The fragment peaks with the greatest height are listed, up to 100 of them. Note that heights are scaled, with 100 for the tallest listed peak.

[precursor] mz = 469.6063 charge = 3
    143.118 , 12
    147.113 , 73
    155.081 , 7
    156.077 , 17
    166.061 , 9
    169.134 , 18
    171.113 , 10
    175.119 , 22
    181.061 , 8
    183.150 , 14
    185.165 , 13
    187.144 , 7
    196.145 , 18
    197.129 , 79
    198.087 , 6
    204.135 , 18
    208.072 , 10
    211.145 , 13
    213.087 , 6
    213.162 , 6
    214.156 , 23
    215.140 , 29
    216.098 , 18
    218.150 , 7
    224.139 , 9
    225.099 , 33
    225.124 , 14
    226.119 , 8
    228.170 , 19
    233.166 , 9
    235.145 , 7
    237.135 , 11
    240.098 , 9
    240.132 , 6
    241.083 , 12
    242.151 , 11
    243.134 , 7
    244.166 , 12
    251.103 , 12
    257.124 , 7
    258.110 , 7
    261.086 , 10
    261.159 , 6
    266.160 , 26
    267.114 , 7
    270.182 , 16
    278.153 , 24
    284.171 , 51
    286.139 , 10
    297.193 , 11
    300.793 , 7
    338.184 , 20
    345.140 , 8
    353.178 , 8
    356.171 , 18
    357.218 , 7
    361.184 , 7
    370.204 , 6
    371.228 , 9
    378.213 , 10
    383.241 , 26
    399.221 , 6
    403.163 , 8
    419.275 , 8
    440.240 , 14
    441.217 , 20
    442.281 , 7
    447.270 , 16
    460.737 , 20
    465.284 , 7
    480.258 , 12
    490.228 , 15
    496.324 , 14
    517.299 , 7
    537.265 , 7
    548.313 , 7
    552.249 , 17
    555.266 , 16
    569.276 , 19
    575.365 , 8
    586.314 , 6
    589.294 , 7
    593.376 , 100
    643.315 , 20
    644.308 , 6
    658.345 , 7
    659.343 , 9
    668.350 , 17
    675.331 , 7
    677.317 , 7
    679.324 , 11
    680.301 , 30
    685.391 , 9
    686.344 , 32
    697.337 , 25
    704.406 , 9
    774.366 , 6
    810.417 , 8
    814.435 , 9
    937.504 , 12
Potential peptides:
1) VKEISQEPLVHK (0.99)
Monoisotopic mass: 1405.7929 Da
Precursor error: +3.0 ppm
Share of listed intensity explained: 30%
Backbone bonds with an ion: 9 of 11
Residues whose order the peaks leave open: V1-K2, S5-Q6
Fragment annotation:
147.113: y1+
211.145: b2-NH3+
228.170: b2+
266.160: y2-H2O+
284.171: y2+
297.193: y5++
345.140: int SQE
357.218: b3+
371.228: int KEI
383.241: y3+
447.270: int PLVH
460.737: y8-NH3++
496.324: y4+
593.376: y5+
668.350: b6-NH3+
685.391: b6+
704.406: y6-H2O+
814.435: b7+
937.504: y8+
Probable co-eluting peptide: SHLVGVKPVEADR, charge 3, m/z 469.60; its peaks: y1+ 175.119, b2+ 225.099, b3+ 338.184, y3+ 361.184, y4+ 490.228, y5+ 589.294, y6+ 686.344

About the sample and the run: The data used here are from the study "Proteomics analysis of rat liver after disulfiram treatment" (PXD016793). Organism of origin: Rattus norvegicus. Recorded for this sample: strain: Sprague-Dawley; material: liver; treatment: none (standard diet alone); dose: 0 mg/kg body weight; medium: standard diet; time: 12 weeks. Peptides were produced with trypsin as the protease. These are HCD spectra acquired on Q Exactive.